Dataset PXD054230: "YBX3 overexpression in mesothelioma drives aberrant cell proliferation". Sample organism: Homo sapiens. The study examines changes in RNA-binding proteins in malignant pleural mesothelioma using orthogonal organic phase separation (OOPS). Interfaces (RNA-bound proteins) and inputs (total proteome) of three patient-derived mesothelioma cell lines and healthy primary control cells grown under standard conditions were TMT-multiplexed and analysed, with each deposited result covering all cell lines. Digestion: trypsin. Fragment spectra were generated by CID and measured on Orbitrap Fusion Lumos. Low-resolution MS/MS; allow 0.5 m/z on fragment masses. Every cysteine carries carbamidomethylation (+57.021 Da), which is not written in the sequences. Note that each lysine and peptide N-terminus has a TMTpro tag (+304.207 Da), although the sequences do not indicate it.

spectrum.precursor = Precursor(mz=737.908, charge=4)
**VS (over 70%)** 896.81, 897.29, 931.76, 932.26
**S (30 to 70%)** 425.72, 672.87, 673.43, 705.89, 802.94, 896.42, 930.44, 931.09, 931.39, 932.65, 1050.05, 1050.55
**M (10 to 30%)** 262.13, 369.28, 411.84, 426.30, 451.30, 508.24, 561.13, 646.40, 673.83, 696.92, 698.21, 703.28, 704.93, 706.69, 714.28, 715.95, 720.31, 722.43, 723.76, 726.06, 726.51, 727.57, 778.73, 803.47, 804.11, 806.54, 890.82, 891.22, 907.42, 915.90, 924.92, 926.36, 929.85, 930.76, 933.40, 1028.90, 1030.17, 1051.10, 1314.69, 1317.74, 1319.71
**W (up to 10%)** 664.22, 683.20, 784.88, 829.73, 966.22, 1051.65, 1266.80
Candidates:
* KLPATTATPDSSKTEMDSR 0.99
PTMs: only the fixed ones | Matched intensity: 26% | Cleavages seen: 9 of 18 | Precursor neutral mass: 2947.603 Da
Ion assignments: {"y2": 262.13, "b1^2": 369.28, "b2^2": 425.72, "y4": 508.24, "b7^2": 646.40, "y9^2": 672.87, "b8^2": 696.92, "y6-18": 720.31, "b10^2": 802.94, "y12^2": 829.73, "b17^3": 896.81, "y14^2": 915.90, "y15^2": 966.22, "y17^2": 1050.05}